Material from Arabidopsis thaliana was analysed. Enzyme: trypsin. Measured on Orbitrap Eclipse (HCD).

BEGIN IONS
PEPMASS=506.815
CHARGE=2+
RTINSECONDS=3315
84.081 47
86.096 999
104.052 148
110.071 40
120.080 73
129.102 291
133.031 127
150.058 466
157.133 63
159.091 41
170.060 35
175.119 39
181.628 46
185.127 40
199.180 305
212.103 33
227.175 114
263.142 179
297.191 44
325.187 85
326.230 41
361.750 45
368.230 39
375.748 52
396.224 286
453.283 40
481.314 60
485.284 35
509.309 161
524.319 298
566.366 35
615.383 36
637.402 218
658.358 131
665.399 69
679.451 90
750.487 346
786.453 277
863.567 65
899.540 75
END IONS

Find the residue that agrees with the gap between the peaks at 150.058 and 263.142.
The gap comes to 113.084. The residue that fits is leucine or isoleucine (L/I), residue mass 113.084.

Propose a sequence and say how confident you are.
ILKPGGLALM
How sure: near certain

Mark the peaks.
84.081 immonium K-NH3; 86.096 immonium L/I; 104.052 immonium M; 150.058 y1; 157.133 LA-CO internal; 185.127 LA internal; 199.180 a2; 212.103 PGG internal; 227.175 b2; 263.142 y2; 325.187 PGGL internal; 375.748 b8++; 396.224 PGGLA internal; 509.309 PGGLAL internal; 566.366 b6; 658.358 y7; 679.451 b7; 750.487 b8; 786.453 y8; 863.567 b9; 899.540 y9

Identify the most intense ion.
The signal at m/z 86.096 is annotated immonium L/I: the immonium ion of leucine or isoleucine.

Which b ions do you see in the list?
b2, b6, b7, b8 and b9.

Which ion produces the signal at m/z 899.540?
The peak at m/z 899.540 comes from y9, that is, the last 9 residues (LKPGGLALM), charge 1+.

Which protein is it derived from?
Methyltransferase type 11 domain-containing protein (At4g29590, A0A178UTX2), residues 242 to 251; it is shared, with other genes numbering 2.